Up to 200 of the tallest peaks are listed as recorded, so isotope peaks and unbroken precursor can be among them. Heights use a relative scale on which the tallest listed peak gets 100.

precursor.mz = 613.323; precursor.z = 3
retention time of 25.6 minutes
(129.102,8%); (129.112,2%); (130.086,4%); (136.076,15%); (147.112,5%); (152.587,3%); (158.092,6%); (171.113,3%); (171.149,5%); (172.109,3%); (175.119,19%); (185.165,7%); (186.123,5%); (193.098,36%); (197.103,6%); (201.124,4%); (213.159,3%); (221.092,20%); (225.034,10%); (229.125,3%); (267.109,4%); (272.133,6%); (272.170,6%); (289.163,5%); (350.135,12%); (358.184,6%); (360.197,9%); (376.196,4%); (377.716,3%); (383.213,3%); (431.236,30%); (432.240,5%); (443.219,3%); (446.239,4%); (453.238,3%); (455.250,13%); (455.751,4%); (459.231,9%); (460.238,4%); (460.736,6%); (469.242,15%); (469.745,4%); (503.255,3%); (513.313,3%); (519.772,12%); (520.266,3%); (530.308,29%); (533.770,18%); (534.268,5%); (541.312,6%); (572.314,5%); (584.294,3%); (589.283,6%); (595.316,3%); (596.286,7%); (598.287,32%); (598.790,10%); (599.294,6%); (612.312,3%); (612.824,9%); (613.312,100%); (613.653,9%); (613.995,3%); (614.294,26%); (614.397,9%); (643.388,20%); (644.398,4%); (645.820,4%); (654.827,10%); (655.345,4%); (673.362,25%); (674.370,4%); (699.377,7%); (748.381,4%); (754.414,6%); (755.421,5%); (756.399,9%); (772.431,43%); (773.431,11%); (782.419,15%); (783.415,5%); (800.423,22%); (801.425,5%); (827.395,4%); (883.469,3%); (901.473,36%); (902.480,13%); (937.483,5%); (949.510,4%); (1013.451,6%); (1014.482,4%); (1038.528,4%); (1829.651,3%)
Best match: GRVVETGTHEELVAAGGR
Assignment confidence: 0.99
Mods: none; Bonds covered: 11 of 17; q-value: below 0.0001; Order not shown by the fragments: G1-E5, T6-G7
Annotated peaks:
- 129.112: imm R
- 158.092: y1-NH3
- 171.113: VA internal
- 175.119: y1
- 185.165: LV-CO internal
- 197.103: b2-NH3
- 213.159: LV internal
- 267.109: HE internal
- 272.133: y3-NH3
- 289.163: y3
- 360.197: y4
- 377.716: y8-H2O 2+
- 431.236: y5
- 432.240: y5 iso1
- 460.736: b9-NH3 2+
- 469.242: b9 2+
- 469.745: b9 2+ iso1
- 513.313: a5
- 519.772: y10 2+
- 530.308: y6
- 533.770: b10 2+
- 534.268: b10 2+ iso1
- 541.312: b5
- 589.283: b11-H2O 2+
- 598.287: b11 2+
- 598.790: b11 2+ iso1
- 599.294: b11 2+ iso2
- 643.388: y7
- 645.820: b12-H2O 2+
- 654.827: b12 2+
- 699.377: b7
- 754.414: y8-H2O
- 755.421: y8-H2O iso1
- 772.431: y8
- 773.431: y8 iso1
- 782.419: b8-H2O
- 800.423: b8
- 801.425: b8 iso1
- 883.469: y9-H2O
- 901.473: y9
- 902.480: y9 iso1
- 937.483: b9
- 1038.528: y10

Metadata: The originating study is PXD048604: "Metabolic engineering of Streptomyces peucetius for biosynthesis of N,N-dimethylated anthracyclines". Taxon: Streptomyces peucetius subsp. caesius. The sample was digested using trypsin. MS2 spectra: HCD, acquired on Q Exactive HF.